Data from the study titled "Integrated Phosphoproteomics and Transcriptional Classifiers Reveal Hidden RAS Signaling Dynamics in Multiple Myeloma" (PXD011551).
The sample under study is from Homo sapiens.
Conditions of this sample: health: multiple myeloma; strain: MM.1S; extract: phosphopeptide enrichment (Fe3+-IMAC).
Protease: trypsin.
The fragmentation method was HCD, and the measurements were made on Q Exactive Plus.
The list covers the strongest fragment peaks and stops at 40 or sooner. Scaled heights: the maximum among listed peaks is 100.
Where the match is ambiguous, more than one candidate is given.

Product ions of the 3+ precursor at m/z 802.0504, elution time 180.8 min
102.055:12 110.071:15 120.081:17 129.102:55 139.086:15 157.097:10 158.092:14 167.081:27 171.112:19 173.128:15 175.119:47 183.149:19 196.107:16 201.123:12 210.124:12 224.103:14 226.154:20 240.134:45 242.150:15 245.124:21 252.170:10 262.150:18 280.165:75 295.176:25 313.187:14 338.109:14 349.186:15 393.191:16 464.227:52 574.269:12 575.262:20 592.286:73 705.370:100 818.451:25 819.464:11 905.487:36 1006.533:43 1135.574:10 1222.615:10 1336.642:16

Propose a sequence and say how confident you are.
IGS(ph)PLS(ph)PKKNSETSILQAMSR
P(correct): 99%
Not ruled out: none found

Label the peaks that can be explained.
- 705.370: y6
- 592.286: y5
- 464.227: y4
- 175.119: y1
- 240.134: b3-H3PO4
- 1006.533: y9
- 905.487: y8
- 818.451: y7
- 245.124: y2-NH3
- 575.262: y5-NH3
- 226.154: PK internal
- 171.112: b2
- 262.150: y2
- 393.191: y3
- 1336.642: y12
- 173.128: SI-CO internal
- 242.150: LQ internal
- 338.109: b3
- 158.092: y1-NH3
- 313.187: LQA internal
- 224.103: y4-NH3(2+)
- 102.055: immonium E
- 201.123: SI internal
- 574.269: y5-H2O
- 1222.615: y11
- 1135.574: y10

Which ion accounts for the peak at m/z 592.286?
The ion y5 gives the peak at m/z 592.286; it corresponds to the last 5 residues (QAMSR), charge 1+.